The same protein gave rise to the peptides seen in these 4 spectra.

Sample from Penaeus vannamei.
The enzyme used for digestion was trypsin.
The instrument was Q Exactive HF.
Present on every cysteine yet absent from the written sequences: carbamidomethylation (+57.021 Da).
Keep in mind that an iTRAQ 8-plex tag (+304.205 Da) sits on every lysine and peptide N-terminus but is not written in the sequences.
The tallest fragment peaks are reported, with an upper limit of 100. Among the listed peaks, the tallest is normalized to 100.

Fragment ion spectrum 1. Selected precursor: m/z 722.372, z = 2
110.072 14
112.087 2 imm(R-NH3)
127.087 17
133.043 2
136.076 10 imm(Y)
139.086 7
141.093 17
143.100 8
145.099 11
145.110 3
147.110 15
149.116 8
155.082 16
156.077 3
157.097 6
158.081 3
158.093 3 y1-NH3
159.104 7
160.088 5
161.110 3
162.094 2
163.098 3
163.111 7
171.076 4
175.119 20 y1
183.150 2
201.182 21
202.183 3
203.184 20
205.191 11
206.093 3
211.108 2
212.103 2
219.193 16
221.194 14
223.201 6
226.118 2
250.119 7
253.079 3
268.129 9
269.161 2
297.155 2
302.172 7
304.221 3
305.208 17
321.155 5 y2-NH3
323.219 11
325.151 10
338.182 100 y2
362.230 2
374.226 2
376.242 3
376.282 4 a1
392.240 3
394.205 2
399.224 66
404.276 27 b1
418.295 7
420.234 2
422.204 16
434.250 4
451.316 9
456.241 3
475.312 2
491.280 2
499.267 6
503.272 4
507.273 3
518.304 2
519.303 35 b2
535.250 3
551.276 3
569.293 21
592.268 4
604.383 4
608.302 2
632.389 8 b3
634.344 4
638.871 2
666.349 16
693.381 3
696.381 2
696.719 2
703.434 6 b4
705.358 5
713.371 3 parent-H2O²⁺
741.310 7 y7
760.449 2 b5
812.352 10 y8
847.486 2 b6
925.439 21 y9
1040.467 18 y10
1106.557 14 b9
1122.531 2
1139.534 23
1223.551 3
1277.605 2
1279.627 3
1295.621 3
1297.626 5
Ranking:
- VDIAGSGSDYR (0.99)

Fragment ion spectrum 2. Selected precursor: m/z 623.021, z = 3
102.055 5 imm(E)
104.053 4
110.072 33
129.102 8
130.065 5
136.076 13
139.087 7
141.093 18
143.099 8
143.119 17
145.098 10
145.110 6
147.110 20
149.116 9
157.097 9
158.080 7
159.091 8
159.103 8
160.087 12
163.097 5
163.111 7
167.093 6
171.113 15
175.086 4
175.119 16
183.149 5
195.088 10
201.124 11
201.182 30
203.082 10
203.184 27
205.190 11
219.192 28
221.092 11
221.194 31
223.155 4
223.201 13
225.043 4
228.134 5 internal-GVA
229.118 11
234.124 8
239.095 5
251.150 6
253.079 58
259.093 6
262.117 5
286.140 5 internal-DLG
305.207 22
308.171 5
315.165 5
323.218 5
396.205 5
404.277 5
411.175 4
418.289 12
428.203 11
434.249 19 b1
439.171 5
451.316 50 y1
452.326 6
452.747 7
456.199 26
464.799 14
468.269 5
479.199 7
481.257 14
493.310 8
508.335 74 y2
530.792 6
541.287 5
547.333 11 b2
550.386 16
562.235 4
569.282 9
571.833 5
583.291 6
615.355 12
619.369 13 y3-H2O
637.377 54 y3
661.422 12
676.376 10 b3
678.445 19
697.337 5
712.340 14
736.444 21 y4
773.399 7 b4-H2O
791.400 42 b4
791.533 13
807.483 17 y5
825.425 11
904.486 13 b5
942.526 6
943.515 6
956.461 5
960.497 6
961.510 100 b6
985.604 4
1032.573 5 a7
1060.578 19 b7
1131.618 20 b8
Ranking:
- ELEDLGVAVEGK (0.99)

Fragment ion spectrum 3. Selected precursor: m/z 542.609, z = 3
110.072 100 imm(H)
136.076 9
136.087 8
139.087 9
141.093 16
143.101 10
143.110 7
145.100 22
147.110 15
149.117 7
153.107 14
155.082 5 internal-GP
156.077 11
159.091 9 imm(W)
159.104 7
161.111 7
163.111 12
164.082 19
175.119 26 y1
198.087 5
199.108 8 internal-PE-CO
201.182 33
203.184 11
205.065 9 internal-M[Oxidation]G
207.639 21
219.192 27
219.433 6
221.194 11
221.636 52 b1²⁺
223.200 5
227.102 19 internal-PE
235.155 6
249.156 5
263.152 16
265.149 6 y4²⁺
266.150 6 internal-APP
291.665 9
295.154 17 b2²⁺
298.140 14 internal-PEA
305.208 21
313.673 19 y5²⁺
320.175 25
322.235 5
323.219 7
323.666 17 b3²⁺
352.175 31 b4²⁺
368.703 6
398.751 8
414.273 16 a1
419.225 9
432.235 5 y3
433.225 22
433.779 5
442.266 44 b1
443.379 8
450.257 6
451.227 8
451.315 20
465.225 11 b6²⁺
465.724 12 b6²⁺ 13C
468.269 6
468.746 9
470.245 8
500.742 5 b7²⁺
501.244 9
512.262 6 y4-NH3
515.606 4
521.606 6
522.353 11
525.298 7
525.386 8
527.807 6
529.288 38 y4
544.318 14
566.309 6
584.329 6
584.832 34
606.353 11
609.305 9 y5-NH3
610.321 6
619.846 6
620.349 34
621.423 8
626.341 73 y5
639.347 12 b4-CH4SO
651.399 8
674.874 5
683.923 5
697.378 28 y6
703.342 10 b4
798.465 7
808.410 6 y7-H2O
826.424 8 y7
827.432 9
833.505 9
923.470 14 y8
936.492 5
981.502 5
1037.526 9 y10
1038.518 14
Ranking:
- HM[Oxidation]GGPEAPPAWR (0.99)

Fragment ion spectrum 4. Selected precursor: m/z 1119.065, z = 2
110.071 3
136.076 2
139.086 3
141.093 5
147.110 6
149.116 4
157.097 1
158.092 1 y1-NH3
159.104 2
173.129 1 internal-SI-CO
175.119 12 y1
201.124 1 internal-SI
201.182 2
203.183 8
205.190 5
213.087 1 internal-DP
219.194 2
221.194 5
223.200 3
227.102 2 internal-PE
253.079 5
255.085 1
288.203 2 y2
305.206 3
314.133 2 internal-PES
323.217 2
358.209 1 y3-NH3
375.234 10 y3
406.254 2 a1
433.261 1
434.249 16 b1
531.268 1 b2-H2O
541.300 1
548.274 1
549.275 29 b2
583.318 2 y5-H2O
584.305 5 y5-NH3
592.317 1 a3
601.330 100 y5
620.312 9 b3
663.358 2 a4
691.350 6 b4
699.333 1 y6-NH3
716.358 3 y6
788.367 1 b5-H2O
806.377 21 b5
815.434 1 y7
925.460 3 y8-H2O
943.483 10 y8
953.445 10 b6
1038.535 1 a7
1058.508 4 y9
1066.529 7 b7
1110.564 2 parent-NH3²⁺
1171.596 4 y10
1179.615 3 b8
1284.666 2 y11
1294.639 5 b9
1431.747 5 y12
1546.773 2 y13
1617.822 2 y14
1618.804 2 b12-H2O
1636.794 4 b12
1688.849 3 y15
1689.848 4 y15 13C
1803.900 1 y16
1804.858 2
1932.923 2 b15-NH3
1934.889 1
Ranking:
- EDAADFIIDQVDPESIR (0.99)

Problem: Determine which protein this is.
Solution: Aminopeptidase NAALADL1 (C7M84_003070, A0A423TP75).

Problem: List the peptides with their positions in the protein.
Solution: EDAADFIIDQVDPESIR (36-52), ELEDLGVAVEGK (169-180), HMGGPEAPPAWR (287-298), VDIAGSGSDYR (492-502).

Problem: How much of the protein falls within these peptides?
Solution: That is 52 of 727 residues, so 7%.